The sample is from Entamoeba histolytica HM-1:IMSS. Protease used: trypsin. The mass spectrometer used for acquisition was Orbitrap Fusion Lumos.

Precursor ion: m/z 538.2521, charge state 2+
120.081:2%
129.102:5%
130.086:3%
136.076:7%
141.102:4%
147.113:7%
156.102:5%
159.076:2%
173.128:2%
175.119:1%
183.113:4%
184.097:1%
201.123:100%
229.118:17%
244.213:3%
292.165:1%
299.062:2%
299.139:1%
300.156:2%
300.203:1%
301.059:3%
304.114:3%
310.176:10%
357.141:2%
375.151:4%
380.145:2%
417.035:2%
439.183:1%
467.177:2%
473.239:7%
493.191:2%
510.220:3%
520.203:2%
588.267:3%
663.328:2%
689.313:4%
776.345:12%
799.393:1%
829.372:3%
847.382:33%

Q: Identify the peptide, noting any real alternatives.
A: DIASTDYYK
ID confidence: confident, 99%
Could also be: none

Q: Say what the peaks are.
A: 147.113 = y1, 310.176 = y2, 473.239 = y3, 588.267 = y4, 689.313 = y5, 776.345 = y6, 847.382 = y7, 229.118 = b2, 300.156 = b3, 129.102 = y1-H2O, 130.086 = y1-NH3, 292.165 = y2-H2O, 829.372 = y7-H2O, 201.123 = a2, 159.076 = int(AS), 304.114 = int(STD), 375.151 = int(ASTD), 380.145 = int(TDY), 467.177 = int(STDY), 136.076 = Y immonium